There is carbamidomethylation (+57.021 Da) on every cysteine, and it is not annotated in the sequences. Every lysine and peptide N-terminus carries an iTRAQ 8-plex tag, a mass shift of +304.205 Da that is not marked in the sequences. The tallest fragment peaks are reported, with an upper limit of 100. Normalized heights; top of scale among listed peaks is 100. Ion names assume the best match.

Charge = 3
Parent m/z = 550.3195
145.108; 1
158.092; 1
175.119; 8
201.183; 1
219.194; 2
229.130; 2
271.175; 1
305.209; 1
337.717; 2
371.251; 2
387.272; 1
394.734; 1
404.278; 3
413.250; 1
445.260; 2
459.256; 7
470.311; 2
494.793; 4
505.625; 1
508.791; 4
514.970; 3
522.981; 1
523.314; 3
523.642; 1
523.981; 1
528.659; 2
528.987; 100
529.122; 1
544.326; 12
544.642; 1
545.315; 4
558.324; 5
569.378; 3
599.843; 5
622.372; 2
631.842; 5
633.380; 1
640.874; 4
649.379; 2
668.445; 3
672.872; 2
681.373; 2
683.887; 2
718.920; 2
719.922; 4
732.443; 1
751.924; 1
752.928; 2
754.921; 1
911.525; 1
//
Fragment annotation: 158.092 y1-NH3, 175.119 y1, 271.175 y2-NH3, 305.209 cleaved tag, 337.717 b3^2, 387.272 y3, 394.734 b4^2, 404.278 b1, 459.256 b5^2, 508.791 b6^2, 528.987 parent-CH4SO^3, 544.326 parent-H2O^3, 544.642 parent-NH3^3, 558.324 b7^2, 569.378 y5-CH4SO, 631.842 b8^2, 633.380 y5, 668.445 y6-CH4SO, 672.872 b9-NH3^2, 681.373 b9^2, 732.443 y6, 911.525 y8-CH4SO
Candidate: VNRNEVVM(+15.99)VLR (confidence 0.99)
Modified residues: oxidation on M8 | Bond coverage: 9 of 10 | Taxon: Phaeodactylum tricornutum | Observed mass: 1647.937 Da | Residues whose order the peaks leave open: N2-R3

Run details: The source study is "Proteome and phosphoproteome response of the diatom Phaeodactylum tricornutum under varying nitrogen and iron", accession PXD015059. The sample material stems from Phaeodactylum tricornutum. Sample conditions: material: cells. The peptides come from proteins digested with trypsin. The spectra were recorded on LTQ Orbitrap Velos.